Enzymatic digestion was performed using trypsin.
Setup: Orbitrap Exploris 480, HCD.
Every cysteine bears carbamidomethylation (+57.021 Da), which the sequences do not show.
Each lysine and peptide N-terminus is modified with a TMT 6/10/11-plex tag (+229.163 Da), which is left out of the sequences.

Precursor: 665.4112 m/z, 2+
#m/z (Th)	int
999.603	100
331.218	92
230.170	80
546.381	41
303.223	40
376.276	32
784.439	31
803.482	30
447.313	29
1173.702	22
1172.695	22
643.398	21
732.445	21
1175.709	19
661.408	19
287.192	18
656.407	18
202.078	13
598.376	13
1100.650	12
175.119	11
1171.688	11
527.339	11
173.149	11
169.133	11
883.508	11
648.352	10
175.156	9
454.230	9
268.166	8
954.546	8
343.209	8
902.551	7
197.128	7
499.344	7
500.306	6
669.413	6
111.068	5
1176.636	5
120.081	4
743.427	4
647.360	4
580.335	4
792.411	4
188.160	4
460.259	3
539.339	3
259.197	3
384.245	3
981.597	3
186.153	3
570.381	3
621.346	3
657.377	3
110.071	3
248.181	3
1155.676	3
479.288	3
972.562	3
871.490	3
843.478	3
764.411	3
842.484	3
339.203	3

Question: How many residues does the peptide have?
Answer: Number of residues: 9.

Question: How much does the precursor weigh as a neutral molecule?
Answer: In daltons, 1328.808, from (m/z − 1.00728) × 2.

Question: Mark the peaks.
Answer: 376.276 y1 | 447.313 y2 | 546.381 y3 | 661.408 y4 | 732.445 y5 | 803.482 y6 | 902.551 y7 | 999.603 y8 | 500.306 y8++ | 331.218 b1 | 527.339 b3 | 598.376 b4 | 669.413 b5 | 784.439 b6 | 883.508 b7 | 954.546 b8 | 643.398 y4-H2O | 981.597 y8-H2O | 303.223 a1 | 499.344 a3 | 570.381 a4 | 656.407 parent-H2O++ | 169.133 internal-PV-CO | 197.128 internal-PV | 268.166 internal-PVA | 339.203 internal-PVAA | 454.230 internal-PVAAD | 230.170 intact tag

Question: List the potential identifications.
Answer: TPVAADVAK
How sure: confident, 99%

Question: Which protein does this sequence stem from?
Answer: Elongation factor Ts (tsf, A0A1Z3W582, Chryseobacterium indologenes), residues 4 to 12.

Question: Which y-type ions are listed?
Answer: y1, y2, y3, y4, y5, y6, y7 and y8.